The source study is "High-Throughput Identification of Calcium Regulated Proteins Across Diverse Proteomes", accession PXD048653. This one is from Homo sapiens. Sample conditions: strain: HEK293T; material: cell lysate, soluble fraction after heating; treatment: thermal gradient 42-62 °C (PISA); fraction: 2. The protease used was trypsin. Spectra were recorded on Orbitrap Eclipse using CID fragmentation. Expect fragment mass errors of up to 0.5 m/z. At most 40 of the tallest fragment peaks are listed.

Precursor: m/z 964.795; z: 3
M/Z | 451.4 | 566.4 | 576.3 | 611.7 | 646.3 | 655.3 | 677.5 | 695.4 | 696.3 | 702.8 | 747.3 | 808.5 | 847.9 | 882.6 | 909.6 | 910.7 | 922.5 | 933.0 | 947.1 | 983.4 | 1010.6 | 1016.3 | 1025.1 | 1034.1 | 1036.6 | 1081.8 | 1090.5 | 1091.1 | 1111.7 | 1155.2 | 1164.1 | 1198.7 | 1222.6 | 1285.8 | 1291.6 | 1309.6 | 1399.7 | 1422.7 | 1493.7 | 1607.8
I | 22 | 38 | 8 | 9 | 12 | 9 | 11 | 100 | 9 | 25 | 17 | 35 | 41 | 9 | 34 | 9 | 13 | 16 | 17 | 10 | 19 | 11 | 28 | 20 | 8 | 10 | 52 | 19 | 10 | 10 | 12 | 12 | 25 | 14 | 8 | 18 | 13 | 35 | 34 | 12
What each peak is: 451.4 is y1, 566.4 is y2, 695.4 is y3, 808.5 is y4, 909.6 is y5, 1010.6 is y6, 1111.7 is y7, 1198.7 is y8, 1285.8 is y9, 1399.7 is y10, 922.5 is b5, 1036.6 is b6, 576.3 is b7 2+, 1222.6 is b8, 1309.6 is b9, 655.3 is b9 2+, 1422.7 is b10, 1493.7 is b11, 747.3 is b11 2+, 1607.8 is b12, 847.9 is b13 2+, 677.5 is y3-H2O, 1291.6 is b9-H2O, 882.6 is b14-H2O 2+, 933.0 is b15-H2O 2+, 1034.1 is b17-H2O 2+, 1090.5 is b18-H2O 2+, 1155.2 is b19-H2O 2+, 696.3 is y3 isotope, 910.7 is y5 isotope
Plausible peptides: {"[TMTpro]-DEDEENDASLANSSTTTLEDK[TMTpro]": "99%"}
Mods: a TMTpro tag on the N-terminus and a TMTpro tag on K21 | Calculated mass: 2891.3653 Da | Share of listed intensity explained: 81% | Organism: Homo sapiens | Observed mass: 2891.363 Da | Residues the ladder does not order: D1-E5